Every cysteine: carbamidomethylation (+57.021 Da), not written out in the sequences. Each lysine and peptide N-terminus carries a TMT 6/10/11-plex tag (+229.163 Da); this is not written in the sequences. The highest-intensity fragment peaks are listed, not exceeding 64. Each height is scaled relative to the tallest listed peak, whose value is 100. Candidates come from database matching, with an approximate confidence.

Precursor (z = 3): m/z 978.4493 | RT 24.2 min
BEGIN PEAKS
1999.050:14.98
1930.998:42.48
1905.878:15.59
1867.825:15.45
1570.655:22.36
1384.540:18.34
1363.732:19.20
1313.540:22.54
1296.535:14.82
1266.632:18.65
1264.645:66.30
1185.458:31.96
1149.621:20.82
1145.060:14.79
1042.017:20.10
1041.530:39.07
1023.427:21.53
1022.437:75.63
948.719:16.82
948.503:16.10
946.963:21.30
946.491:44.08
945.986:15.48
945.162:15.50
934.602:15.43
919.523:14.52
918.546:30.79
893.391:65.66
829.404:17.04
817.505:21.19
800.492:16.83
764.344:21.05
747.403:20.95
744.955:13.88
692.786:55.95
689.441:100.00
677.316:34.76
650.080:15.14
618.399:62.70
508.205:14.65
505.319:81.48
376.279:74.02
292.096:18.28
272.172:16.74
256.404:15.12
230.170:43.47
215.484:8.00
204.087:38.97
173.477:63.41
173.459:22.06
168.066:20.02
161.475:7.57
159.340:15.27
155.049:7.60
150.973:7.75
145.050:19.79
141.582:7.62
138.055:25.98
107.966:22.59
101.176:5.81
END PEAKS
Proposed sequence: NADM[Oxidation]SEEM[Dioxidation]QADAVDCATQALEK
Match confidence: 90%
Modifications: oxidation on M4 and dioxidation on M8 | Formula: C111[13C]8H195N29[15N]2O48S3 | Monoisotopic mass: 2932.3142 Da | Explained intensity: 49% | Bond coverage: 16 of 21 | From protein: Dynein 8 kDa light chain, flagellar outer arm (Q39580) | Organism: Chlamydomonas reinhardtii | Precursor neutral mass: 2932.326 Da | Order not shown by the fragments: N1-M4, D11-A12, C15-A16
Peak annotations:
y4 689.441
y2 505.319
b7 1022.437
y1 376.279
y9 1264.645
b6 893.391
y3 618.399
whole tag 230.170
b4 677.316
b8 1185.458
y6 918.546
b9 1313.540
y5 817.505
b5 764.344
y8 1149.621
y10 1363.732
b10 1384.540
int(M[Dioxidation]Q) 292.096

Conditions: Taxon: Chlamydomonas reinhardtii. Conditions of this sample: material: extracellular vesicles from culture medium. Peptides were produced with trypsin as the protease. Mass spectrometer Orbitrap Fusion, fragmentation HCD.